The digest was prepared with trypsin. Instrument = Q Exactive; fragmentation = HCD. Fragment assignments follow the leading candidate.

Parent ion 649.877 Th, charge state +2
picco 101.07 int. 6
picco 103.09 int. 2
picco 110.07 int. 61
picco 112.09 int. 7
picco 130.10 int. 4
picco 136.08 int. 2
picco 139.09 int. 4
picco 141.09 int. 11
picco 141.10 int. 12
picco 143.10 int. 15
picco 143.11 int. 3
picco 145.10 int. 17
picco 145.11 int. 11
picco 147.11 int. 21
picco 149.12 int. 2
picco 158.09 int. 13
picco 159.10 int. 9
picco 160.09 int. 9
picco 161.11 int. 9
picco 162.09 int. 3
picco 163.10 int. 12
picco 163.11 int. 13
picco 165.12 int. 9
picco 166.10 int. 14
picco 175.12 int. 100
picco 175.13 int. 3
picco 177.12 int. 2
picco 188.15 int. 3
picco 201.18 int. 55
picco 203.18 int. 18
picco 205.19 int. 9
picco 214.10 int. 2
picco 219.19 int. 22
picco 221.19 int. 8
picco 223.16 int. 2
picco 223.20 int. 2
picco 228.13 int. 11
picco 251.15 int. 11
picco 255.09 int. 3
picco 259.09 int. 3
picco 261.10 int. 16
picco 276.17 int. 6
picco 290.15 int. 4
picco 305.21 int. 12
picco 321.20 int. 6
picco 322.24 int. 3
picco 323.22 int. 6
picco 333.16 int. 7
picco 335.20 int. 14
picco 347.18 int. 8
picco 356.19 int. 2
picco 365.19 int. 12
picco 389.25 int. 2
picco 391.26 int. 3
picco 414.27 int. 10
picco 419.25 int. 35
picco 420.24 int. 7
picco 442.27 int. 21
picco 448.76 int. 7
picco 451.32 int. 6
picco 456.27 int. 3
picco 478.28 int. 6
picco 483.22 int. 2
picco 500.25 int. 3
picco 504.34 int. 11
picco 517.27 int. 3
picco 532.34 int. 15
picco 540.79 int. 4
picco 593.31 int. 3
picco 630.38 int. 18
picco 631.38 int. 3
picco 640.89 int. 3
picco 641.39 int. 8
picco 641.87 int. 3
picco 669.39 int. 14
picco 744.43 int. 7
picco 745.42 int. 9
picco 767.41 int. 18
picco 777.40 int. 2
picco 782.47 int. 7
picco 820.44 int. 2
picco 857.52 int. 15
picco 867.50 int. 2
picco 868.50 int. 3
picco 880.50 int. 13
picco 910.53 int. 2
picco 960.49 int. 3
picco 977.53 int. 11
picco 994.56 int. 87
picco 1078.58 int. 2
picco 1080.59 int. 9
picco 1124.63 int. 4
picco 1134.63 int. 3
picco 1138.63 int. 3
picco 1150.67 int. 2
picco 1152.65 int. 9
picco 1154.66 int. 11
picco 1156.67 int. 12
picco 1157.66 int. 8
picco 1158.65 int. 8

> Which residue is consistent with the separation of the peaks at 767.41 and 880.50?
A gap of 113.09 fits leucine or isoleucine (L/I), residue mass 113.08.

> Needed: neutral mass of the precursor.
It is 1297.739 Da, since (m/z − 1.00728) × 2 gives that value.

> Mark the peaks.
175.12 (y1 +R), 290.15 (y2 +D), 517.27 (y4 +NL), 767.41 (y6 +HL), 880.50 (y7 +L), 419.25 (b1 +(itraq8)-N), 532.34 (b2 +L), 669.39 (b3 +H), 782.47 (b4 +L), 448.76 (b5^2 +N), 1124.63 (b7 +LD), 158.09 (y1-NH3), 500.25 (y4-NH3), 391.26 (a1), 504.34 (a2), 365.19 (int(HLN)), 478.28 (int(LHLN)), 110.07 (immonium H), 112.09 (immonium R-NH3), 305.21 (intact tag)

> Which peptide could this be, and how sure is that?
(itraq8)-NLHLNLDR - firm, 99%

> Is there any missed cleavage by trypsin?
No site was missed.

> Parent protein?
RRM domain-containing protein (PCOR1329_LOCUS49767, A0ABN9UR99, Prorocentrum cordatum), residues 88 to 95 (not unique: other genes encoding it, 2).

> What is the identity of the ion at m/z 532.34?
m/z 532.34 is labelled b2, which refers to the first 2 residues (NL), charge 1+.